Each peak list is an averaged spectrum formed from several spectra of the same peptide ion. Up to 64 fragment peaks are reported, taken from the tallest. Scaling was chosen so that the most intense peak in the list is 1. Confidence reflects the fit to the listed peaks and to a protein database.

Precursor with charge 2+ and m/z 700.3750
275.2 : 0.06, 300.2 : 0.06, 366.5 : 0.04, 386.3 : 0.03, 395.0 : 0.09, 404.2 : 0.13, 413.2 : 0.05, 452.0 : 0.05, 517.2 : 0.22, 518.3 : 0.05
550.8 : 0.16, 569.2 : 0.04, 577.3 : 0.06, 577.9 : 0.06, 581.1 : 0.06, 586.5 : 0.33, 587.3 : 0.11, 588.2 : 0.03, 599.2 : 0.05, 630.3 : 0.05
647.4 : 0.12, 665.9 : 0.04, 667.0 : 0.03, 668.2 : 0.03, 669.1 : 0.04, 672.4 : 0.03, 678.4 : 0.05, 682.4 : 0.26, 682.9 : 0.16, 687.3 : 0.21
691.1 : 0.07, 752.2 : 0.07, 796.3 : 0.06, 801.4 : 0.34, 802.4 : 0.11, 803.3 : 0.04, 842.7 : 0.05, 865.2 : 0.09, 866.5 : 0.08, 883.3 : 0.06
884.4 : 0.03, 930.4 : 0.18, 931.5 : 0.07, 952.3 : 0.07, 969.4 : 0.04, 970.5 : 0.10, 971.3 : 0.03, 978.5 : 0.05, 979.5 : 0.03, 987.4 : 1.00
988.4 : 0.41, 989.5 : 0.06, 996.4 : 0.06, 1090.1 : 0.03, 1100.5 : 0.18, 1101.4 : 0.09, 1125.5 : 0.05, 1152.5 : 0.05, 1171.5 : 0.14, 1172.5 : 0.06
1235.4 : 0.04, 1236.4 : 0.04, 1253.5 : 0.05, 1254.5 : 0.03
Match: EVALGENGIIEGAK
Estimated confidence: 99%
Modified residues: none
Monoisotopic mass: 1398.7355 Da
Share of listed intensity explained: 67%
Organism: Escherichia coli
Order taken from the database: E1-V2, G12-K14
Explained peaks: y3 (275.2), b3 (300.2), b4-H2O (395.0), y4 (404.2), b4 (413.2), y5 (517.2), y5 iso1 (518.3), y11^2 (550.8), y12^2 (586.5), b6 (599.2), y6 (630.3), y7 (687.3), b8-H2O (752.2), y8 (801.4), y8 iso1 (802.4), b9 (883.3), b9 iso1 (884.4), y9 (930.4), y9 iso1 (931.5), y10-H2O (969.4), b10-H2O (978.5), y10 (987.4), y10 iso1 (988.4), b10 (996.4), y11 (1100.5), y11 iso1 (1101.4), b11 (1125.5), y12 (1171.5), y12 iso1 (1172.5)

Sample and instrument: Sample species: Escherichia coli. Fragmentation technique: CID. Fragment m/z values are accurate only to about 0.5.